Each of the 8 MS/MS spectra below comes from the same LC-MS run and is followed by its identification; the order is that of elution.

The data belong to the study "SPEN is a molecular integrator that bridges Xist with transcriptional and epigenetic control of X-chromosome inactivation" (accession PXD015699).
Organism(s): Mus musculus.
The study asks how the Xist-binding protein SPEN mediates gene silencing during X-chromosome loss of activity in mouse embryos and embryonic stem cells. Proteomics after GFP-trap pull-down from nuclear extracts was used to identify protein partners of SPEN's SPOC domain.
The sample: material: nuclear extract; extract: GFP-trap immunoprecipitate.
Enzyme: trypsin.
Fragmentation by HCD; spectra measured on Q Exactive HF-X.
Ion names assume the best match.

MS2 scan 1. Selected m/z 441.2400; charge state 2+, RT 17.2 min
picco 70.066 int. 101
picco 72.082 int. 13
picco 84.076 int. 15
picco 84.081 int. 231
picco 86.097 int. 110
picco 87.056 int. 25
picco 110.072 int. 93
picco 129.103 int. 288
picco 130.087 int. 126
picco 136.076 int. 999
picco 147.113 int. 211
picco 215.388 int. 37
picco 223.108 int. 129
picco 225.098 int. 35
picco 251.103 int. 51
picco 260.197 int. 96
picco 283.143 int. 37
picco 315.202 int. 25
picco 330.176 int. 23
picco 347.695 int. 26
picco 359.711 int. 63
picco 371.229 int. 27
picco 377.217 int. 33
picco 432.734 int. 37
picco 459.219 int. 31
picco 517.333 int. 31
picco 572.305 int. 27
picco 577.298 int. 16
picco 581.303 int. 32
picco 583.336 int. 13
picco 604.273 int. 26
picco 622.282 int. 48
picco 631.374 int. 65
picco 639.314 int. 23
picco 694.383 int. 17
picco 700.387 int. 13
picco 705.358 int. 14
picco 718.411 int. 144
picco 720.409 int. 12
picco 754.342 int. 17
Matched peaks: 147.113 = y1 +K, 260.197 = y2 +L, 517.333 = y4 +KE, 631.374 = y5 +N, 718.411 = y6 +S, 359.711 = y6^2, 251.103 = b2 +YS, 622.282 = b5 +NKE, 129.103 = y1-H2O, 130.087 = y1-NH3, 371.229 = y3-H2O, 604.273 = b5-H2O, 223.108 = a2, 330.176 = internal-SNK, 459.219 = internal-SNKE, 84.081 = Imm-K-NH3, 86.097 = Imm-L/I, 87.056 = Imm-N, 136.076 = Imm-Y
Proposed sequence: YSNKELK
Chance of being right: 0.99

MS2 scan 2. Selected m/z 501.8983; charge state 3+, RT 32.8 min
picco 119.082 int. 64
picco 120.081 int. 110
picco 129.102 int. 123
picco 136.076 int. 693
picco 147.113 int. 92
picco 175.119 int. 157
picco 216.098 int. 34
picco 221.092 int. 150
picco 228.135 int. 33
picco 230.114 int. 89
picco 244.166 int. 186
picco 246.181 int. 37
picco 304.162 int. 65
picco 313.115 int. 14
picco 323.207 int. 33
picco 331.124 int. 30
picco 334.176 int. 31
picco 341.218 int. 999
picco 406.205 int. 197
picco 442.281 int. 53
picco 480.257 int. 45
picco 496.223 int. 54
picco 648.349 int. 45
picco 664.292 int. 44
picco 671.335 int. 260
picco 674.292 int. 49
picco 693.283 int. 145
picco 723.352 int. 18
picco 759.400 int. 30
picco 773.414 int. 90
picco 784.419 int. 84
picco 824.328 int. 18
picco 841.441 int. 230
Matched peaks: 175.119 = y1 +R, 406.205 = y5^2, 674.292 = y9^2, 693.283 = b5, 824.328 = b6 +M, 496.223 = prec-NH3^3, 136.076 = Imm-Y
Proposed sequence: RYEEDMYWRR
Chance of being right: 0.90

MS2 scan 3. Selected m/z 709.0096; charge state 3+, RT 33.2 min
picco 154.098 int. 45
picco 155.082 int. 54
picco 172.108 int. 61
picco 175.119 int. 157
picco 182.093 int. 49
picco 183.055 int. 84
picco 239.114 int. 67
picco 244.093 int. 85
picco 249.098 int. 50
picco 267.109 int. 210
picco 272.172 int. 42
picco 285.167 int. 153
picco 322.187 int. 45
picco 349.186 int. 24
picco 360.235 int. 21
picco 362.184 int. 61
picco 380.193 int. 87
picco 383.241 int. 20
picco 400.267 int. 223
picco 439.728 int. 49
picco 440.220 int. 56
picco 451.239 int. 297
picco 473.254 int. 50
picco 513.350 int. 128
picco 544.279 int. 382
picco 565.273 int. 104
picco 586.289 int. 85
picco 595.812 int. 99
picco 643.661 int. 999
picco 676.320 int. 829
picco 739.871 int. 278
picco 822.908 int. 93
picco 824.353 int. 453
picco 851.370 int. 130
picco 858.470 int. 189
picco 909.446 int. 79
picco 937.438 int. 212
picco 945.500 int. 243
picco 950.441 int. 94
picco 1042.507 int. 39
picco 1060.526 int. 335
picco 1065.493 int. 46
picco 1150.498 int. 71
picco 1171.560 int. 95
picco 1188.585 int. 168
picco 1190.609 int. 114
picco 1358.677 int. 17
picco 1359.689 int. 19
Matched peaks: 400.267 = y3 +PRK, 513.350 = y4 +L, 858.470 = y7 +SEE, 945.500 = y8 +S, 473.254 = y8^2, 1060.526 = y9 +D, 1188.585 = y10 +Q, 267.109 = b2 +HE, 380.193 = b3 +I, 565.273 = b5 +AN, 824.353 = b8 +SDG, 937.438 = b9 +L, 1065.493 = b10 +Q, 383.241 = y3-NH3, 1042.507 = y9-H2O, 1171.560 = y10-NH3, 586.289 = y10-NH3^2, 249.098 = b2-H2O, 362.184 = b3-H2O, 239.114 = a2, 909.446 = a9, 244.093 = internal-QD
Proposed sequence: HEIANSDGLQDSSEELPRK
Chance of being right: 0.99

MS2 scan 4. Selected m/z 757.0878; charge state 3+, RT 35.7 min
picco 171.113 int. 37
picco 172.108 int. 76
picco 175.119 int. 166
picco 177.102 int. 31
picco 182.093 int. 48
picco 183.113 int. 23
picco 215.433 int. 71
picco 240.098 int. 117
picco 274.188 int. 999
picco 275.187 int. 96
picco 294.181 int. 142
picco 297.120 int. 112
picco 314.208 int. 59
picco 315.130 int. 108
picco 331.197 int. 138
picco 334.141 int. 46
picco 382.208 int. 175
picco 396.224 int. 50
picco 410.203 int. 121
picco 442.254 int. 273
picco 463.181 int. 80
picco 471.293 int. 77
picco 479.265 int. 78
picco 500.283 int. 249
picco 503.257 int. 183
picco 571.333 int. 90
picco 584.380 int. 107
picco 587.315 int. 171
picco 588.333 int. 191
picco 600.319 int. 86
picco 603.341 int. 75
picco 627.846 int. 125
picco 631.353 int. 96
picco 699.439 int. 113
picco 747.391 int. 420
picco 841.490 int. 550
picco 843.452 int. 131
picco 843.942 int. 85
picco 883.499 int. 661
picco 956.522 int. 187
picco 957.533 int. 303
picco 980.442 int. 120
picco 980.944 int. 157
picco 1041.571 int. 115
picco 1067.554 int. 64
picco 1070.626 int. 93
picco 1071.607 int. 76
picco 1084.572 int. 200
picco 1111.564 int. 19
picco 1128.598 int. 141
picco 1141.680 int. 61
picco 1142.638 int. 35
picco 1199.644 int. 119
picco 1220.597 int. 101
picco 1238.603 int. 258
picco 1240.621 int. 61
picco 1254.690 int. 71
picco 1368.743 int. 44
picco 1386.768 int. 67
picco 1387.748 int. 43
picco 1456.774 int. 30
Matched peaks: 500.283 = y5, 587.315 = y6 +S, 883.499 = y9 +PAK, 442.254 = y9^2, 1041.571 = y11 +SA, 1128.598 = y12 +S, 1199.644 = y13 +A, 600.319 = y13^2, 1456.774 = y16 +SGL, 843.452 = y18^2 +TQ, 956.522 = y20^2 +LL, 471.293 = b5, 584.380 = b6 +L, 957.533 = b10, 479.265 = b10^2, 1070.626 = b11 +L, 1141.680 = b12 +A, 571.333 = b12^2, 1386.768 = b15 +SSA, 1111.564 = y12-NH3, 183.113 = b2-NH3, 1368.743 = b15-H2O, 314.208 = internal-SLL
Proposed sequence: KAASLLTQSGLASSAPAKSPGAQK
Chance of being right: 0.90

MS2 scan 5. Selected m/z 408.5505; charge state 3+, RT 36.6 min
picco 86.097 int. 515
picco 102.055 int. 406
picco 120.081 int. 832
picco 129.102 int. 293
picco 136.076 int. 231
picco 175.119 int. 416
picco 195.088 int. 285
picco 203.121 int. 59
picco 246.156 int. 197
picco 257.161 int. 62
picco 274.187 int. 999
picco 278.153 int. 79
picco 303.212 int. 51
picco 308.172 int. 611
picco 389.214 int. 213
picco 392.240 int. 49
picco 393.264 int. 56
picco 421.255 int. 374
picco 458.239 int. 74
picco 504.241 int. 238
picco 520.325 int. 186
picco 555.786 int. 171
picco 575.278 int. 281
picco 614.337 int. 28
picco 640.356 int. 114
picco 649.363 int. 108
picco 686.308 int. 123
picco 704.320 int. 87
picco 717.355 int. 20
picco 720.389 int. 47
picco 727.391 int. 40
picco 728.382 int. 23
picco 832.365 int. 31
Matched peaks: 175.119 = y1 +R, 274.187 = y2 +V, 389.214 = y3 +D, 504.241 = y4 +D, 575.278 = y5 +A, 704.320 = y6 +E, 195.088 = b2 +GH, 308.172 = b3 +L, 421.255 = b4 +L, 520.325 = b5 +V, 649.363 = b6 +E, 257.161 = y2-NH3, 686.308 = y6-H2O, 393.264 = a4, 86.097 = Imm-L/I, 102.055 = Imm-E
Proposed sequence: GHLLVEADDVR
Chance of being right: 0.99

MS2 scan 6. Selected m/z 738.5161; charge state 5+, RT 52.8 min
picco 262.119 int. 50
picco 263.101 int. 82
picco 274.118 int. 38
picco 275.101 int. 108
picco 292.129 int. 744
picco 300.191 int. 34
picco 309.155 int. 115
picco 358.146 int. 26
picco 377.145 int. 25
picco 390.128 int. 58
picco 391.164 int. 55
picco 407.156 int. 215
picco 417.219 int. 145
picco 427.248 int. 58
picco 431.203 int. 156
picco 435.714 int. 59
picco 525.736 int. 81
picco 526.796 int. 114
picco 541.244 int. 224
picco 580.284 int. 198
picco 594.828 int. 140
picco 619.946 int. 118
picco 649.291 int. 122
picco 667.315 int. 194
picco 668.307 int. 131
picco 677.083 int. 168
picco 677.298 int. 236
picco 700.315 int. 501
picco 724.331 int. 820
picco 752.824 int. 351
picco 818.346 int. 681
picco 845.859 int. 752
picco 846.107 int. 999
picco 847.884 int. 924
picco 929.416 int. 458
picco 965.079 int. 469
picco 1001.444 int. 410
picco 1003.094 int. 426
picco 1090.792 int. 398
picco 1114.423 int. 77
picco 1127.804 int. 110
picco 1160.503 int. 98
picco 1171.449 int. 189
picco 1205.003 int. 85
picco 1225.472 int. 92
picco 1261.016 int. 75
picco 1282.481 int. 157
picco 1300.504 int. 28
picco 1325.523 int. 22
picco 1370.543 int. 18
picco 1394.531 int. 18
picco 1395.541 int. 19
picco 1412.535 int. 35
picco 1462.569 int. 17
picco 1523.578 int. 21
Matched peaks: 417.219 = y4, 580.284 = y5 +Y, 667.315 = y6 +S, 724.331 = y7 +G, 431.203 = y8^2 +H, 541.244 = y10^2 +YG, 847.884 = y16^2, 929.416 = y17^2 +Y, 619.946 = y17^3, 1001.444 = y19^2 +GS, 700.315 = y20^3 +P, 965.079 = y27^3, 1003.094 = y28^3 +N, 292.129 = b3 +GAY, 1370.543 = b12, 274.118 = b3-H2O, 262.119 = internal-FN, 263.101 = internal-DF, 377.145 = internal-DFN, 391.164 = internal-QDF, 407.156 = internal-YQD
Proposed sequence: GAYQDFNGMDRDYGPGSYGGLDRDYGHGSYGGQR
Chance of being right: 0.90

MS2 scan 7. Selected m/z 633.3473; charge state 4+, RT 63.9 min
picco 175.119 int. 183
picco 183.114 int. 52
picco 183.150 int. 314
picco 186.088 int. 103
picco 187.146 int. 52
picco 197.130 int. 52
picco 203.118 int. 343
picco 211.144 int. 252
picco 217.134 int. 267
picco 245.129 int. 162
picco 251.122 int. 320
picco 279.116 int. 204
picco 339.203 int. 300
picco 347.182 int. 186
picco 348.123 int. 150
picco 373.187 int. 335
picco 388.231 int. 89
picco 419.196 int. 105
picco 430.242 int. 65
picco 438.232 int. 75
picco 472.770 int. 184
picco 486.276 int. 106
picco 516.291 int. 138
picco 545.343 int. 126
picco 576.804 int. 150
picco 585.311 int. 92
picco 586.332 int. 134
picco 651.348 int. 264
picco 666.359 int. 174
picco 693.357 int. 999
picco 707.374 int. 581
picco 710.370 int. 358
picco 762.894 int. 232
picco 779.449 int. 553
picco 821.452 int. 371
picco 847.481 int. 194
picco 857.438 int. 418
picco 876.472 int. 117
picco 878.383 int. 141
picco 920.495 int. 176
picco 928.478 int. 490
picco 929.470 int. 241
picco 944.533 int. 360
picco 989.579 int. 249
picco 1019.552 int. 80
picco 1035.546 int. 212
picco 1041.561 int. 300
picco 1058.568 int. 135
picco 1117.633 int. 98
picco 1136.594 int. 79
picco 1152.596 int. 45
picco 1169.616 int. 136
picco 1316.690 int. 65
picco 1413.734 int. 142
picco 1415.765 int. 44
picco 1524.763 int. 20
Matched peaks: 175.119 = y1 +R, 388.231 = y3 +VN, 516.291 = y4 +Q, 710.370 = y6 +GH, 857.438 = y7 +F, 928.478 = y8 +A, 1041.561 = y9 +L, 1169.616 = y10 +Q, 585.311 = y10^2, 1316.690 = y11 +F, 1413.734 = y12 +P, 707.374 = y12^2, 876.472 = y15^2 +PLQ, 666.359 = b6, 779.449 = b7 +L, 989.579 = b9 +PL, 1117.633 = b10 +Q, 1152.596 = y10-NH3, 576.804 = y10-NH3^2, 1524.763 = y13-NH3, 762.894 = y13-NH3^2, 430.242 = b8-NH3^2, 183.150 = internal-LP-CO, 211.144 = internal-LP, 217.134 = internal-PF-CO, 245.129 = internal-PF, 339.203 = internal-PLQ, 373.187 = internal-QPF, 651.348 = internal-PPNQTL
Proposed sequence: KPPNQTLPLQPFQLAFGHQVNR
Chance of being right: 0.99

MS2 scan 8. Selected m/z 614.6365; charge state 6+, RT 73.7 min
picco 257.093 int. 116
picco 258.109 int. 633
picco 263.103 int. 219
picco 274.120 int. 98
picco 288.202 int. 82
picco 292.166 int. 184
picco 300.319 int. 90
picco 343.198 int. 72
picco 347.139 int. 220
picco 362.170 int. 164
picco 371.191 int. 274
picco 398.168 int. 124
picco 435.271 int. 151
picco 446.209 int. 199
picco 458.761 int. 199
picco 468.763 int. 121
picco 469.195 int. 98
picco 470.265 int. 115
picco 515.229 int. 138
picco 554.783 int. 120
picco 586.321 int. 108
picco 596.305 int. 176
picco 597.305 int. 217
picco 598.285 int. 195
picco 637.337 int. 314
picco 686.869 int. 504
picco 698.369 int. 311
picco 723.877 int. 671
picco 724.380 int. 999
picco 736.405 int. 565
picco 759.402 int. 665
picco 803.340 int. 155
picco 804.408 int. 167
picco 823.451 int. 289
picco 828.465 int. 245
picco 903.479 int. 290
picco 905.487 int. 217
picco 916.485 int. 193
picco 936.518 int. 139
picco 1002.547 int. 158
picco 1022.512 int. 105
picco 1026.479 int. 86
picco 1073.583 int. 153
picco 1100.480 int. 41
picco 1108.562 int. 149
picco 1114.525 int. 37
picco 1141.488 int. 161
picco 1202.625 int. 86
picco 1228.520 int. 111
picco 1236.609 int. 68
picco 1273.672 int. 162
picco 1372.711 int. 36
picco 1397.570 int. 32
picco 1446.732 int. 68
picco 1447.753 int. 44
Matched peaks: 288.202 = y2 +IR, 435.271 = y3 +F, 936.518 = y7, 468.763 = y7^2, 1108.562 = y9 +GD, 554.783 = y9^2, 1236.609 = y10 +Q, 1446.732 = y12 +PL, 723.877 = y12^2, 759.402 = y13^2 +A, 823.451 = y14^2 +K, 274.120 = b2 +WS, 1397.570 = b13-NH3, 362.170 = internal-VFD, 724.380 = y12^2 M+1
Proposed sequence: WSDGSMSLHLGNEVFDVYKAPLQGDHNHLFIR
Chance of being right: 0.90